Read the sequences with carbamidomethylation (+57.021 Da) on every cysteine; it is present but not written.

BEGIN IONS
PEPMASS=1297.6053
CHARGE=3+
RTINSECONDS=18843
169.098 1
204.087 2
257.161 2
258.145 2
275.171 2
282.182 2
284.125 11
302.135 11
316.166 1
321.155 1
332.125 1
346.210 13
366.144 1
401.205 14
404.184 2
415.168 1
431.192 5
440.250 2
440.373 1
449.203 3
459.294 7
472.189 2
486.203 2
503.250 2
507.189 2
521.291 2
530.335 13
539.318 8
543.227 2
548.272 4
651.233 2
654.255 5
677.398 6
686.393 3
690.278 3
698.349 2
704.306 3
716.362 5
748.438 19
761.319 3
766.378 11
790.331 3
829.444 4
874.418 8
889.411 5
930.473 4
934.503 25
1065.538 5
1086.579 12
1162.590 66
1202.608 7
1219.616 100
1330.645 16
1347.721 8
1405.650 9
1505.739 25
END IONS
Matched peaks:
ion	m/z
y2 +QK	275.171
y3 +A	346.210
y4 +I	459.294
y5 +A	530.335
y6 +F	677.398
y7 +A	748.438
y9 +GE	934.503
y10 +M	1065.538
y11 +P	1162.590
y12 +G	1219.616
y15 +SAQ	1505.739
b3 +DSV	302.135
b4 +V	401.205
b5 +F	548.272
b7 +PA	716.362
b8 +I	829.444
b11 +TGV	1086.579
y2-H2O	257.161
y2-NH3	258.145
y13-NH3	1330.645
b3-H2O	284.125
b7-H2O	698.349
int. PA	169.098
int. PAI	282.182
int. FPA	316.166
int. PMGE	415.168
int. PAITG	440.250
int. PMGEA	486.203
int. PAITGV	539.318
Sequence: DSVVFPAITGVSQQFCTDSWCSAQGPMGEAFAIAQK
Est. probability: 0.90
Share of listed intensity explained: 79%
Backbone bonds with an ion: 17 of 35
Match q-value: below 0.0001
Measured neutral mass: 3889.794 Da

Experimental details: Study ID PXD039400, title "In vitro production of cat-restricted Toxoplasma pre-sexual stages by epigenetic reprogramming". The study's record names Homo sapiens and Toxoplasma gondii RH. Experimental condition: strain: RH AP2XII-1 mAID / AP2XI-2 mAID; material: infected human foreskin fibroblast cells; genotype: AP2XII-1 and AP2XI-2 conditional double knockdown (auxin-inducible degron); treatment: indole-3-acetic acid (AP2 depletion); time: 48 h; medium: DMEM with 10% fetal bovine serum. The digest was prepared with trypsin. Analysis was carried out on Q Exactive HF.